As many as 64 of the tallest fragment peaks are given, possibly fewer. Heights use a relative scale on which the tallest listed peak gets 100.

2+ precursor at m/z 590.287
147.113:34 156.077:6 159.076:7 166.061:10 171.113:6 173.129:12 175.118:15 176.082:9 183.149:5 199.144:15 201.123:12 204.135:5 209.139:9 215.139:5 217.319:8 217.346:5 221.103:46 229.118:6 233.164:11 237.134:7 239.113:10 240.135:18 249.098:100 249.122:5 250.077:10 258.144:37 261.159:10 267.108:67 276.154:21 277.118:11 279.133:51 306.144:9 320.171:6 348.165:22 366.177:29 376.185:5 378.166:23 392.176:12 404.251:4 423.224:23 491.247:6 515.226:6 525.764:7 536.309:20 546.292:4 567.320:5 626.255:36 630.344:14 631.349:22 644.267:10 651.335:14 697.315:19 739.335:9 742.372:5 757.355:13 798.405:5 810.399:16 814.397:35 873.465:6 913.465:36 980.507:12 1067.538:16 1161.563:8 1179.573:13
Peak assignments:
147.113	y1 +K
276.154	y2 +E
423.224	y3 +F
536.309	y4 +L
651.335	y5 +D
814.397	y6 +Y
913.465	y7 +V
525.764	y8^2+ +H
267.108	b2 +EH
366.177	b3 +V
644.267	b5 +YD
757.355	b6 +L
258.144	y2-H2O
249.098	b2-H2O
348.165	b3-H2O
626.255	b5-H2O
739.335	b6-H2O
239.113	a2
1179.573	prec
201.123	internal DL-CO
209.139	internal HV-CO
229.118	internal DL
233.164	internal LF-CO
237.134	internal HV
249.122	internal FE-CO
261.159	internal LF
277.118	internal FE
376.185	internal DLF
378.166	internal VYD
491.247	internal VYDL
515.226	internal HVYD
Sequence: EHVYDLFEK
Conf.: 0.99
Bonds covered: 8 of 8 | Species: Homo sapiens | Stretches of unproven order: none

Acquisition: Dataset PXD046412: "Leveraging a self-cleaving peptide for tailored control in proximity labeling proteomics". Organism of origin: Homo sapiens. Experimental condition: material: cells; extract: streptavidin pull-down of biotinylated proteins. Peptides were produced with trypsin as the protease. Measured on Q Exactive HF. Peaks come from MaxQuant's processed lists, in which most multiply charged fragments are given as 1+.